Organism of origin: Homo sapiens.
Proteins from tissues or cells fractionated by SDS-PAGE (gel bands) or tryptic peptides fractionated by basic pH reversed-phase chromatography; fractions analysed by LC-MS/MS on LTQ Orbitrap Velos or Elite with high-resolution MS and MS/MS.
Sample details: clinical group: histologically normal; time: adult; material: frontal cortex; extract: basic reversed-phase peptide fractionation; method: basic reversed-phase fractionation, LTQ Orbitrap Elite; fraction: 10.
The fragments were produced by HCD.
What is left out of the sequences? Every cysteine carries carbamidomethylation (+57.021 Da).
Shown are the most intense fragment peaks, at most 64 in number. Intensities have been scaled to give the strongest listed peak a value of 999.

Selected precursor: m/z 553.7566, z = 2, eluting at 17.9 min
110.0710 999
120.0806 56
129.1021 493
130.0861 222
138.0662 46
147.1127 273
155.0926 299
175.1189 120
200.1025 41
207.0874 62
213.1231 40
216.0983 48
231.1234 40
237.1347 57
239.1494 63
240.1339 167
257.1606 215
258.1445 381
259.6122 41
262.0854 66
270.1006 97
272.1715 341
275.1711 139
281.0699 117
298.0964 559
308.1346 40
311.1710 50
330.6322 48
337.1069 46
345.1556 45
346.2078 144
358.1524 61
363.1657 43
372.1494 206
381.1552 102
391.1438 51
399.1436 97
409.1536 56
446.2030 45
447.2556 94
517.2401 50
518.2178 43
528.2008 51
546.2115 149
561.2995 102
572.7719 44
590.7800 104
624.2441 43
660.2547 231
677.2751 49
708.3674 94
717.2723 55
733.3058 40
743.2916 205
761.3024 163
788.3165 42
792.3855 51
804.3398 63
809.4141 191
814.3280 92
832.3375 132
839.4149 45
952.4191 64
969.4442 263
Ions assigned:
147.11,y1 +K
275.17,y2 +Q
346.21,y3 +A
447.26,y4 +T
561.30,y5 +N
708.37,y6 +F
809.41,y7 +T
969.44,y8 +C
298.10,b2 +HC
399.14,b3 +T
546.21,b4 +F
660.25,b5 +N
330.63,b5 2+
761.30,b6 +T
381.16,b6 2+
832.34,b7 +A
129.10,y1-H2O
130.09,y1-NH3
257.16,y2-H2O
258.14,y2-NH3
792.39,y7-NH3
952.42,y8-NH3
528.20,b4-H2O
743.29,b6-H2O
372.15,b6-H2O 2+
814.33,b7-H2O
270.10,a2
518.22,a4
733.31,a6
804.34,a7
200.10,AQ internal
216.10,NT internal
262.09,CT internal
345.16,TFN-H2O internal
363.17,TFN internal
391.14,CTF-H2O internal
409.15,CTF internal
110.07,H immonium
120.08,F immonium
Possible sequences:
1. HCTFNTAQK (99%)
Molecular formula: C46H71N15O15S | Monoisotopic mass: 1105.4975 Da | Precursor error: +1.1 ppm | Protein match: Dihydropyrimidinase-related protein 2 (DPYSL2, Q16555) | Observed mass: 1105.499 Da